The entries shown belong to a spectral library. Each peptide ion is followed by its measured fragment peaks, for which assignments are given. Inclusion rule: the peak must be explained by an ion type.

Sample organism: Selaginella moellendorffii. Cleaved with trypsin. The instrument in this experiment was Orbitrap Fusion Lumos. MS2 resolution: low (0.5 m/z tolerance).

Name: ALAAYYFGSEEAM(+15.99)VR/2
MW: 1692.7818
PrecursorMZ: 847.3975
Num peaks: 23
421.33 10 y3
490.45 13 b5
492.40 14 y4
621.49 16 y5
653.54 23 b6
750.47 19 y6
755.62 20 y13++
800.59 41 b7
801.59 13 b7 M+1
837.72 100 y7
894.61 86 y8
895.63 33 y8 M+1
1023.71 17 y9-H2O
1041.73 76 y9
1042.74 31 y9 M+1
1055.81 11 b10-H2O
1202.89 18 b11
1203.80 11 b11 M+1
1204.82 59 y10
1205.81 30 y10 M+1
1273.93 20 b12
1367.86 28 y11
1519.99 21 b14
How sure: 99%

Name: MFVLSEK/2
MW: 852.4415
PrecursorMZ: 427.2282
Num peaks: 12
251.21 31 a2
279.14 26 b2
363.30 7 y3
378.34 11 b3
379.39 3 b3 M+1
476.43 19 y4
477.44 4 y4 M+1
575.47 100 y5
576.45 33 y5 M+1
707.50 4 b6
722.57 47 y6
723.64 22 y6 M+1
How sure: 90%

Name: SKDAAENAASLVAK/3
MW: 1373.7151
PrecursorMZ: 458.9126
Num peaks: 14
358.87 14 b7++
387.44 24 y8++
394.35 92 b8++
430.39 21 y4
517.46 53 y5
518.40 21 y5 M+1
580.60 11 y12++
588.50 94 y6
589.47 44 y6 M+1
602.41 21 b6
659.48 22 y7
660.62 11 y7 M+1
716.52 100 b7
717.49 38 b7 M+1
How sure: 99%